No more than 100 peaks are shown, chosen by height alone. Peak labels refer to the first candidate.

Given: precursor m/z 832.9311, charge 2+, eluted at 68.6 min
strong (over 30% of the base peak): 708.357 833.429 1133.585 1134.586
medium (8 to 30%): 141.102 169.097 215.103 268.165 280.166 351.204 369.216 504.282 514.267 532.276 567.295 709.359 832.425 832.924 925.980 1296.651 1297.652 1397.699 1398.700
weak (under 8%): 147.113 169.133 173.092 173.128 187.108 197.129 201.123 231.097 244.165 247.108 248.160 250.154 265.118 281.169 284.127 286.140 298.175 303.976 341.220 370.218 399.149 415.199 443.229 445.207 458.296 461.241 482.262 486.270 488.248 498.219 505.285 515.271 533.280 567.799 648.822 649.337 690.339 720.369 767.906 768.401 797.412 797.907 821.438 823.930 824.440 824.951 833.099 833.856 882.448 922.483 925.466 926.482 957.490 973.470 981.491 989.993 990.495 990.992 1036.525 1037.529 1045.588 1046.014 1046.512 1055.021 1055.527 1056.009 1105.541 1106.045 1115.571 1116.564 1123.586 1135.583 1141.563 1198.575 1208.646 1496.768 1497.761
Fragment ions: 147.113 y1 +K; 248.160 y2 +T; 482.262 y4 +SF; 708.357 y6 +PE; 821.438 y7 +L; 922.483 y8 +T; 1036.525 y9 +N; 1133.585 y10 +P; 567.295 y10++; 1296.651 y11 +Y; 648.822 y11++; 1397.699 y12 +T; 1496.768 y13 +V; 797.412 y14++ +P; 169.097 b2 +AP; 268.165 b3 +V; 369.216 b4 +T; 532.276 b5 +Y; 957.490 b9; 690.339 y6-H2O; 1115.571 y10-H2O; 1116.564 y10-NH3; 250.154 b3-H2O; 351.204 b4-H2O; 514.267 b5-H2O; 141.102 a2; 341.220 a4; 504.282 a5; 823.930 prec-H2O++; 169.133 int(PV-CO); 173.128 int(VT-CO); 197.129 int(PV); 201.123 int(VT); 247.108 int(TY-H2O); 265.118 int(TY); 280.166 int(PVT-H2O); 298.175 int(PVT); 461.241 int(PVTY); 281.169 int(PVT-H2O) 13C; 370.218 b4 13C; 505.285 a5 13C; 515.271 b5-H2O 13C; 533.280 b5 13C; 567.799 y10++ 13C; 709.359 y6 13C; 797.907 y14++ 13C; 1037.529 y9 13C; 1134.586 y10 13C; 1135.583 y10 13C2; 1297.652 y11 13C; 1398.700 y12 13C; 1497.761 y13 13C
Candidate: APVTYPNTLPESFTK
Match confidence: 0.99
PTMs: none
Explained intensity: 67%
Stretches of unproven order: P10-E11, S12-F13

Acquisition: The sample material stems from Bos taurus. Experimental condition: material: testes parenchyma. The protein sample was treated with trypsin for digestion. Instrument used: Q Exactive. Fragmentation used: HCD.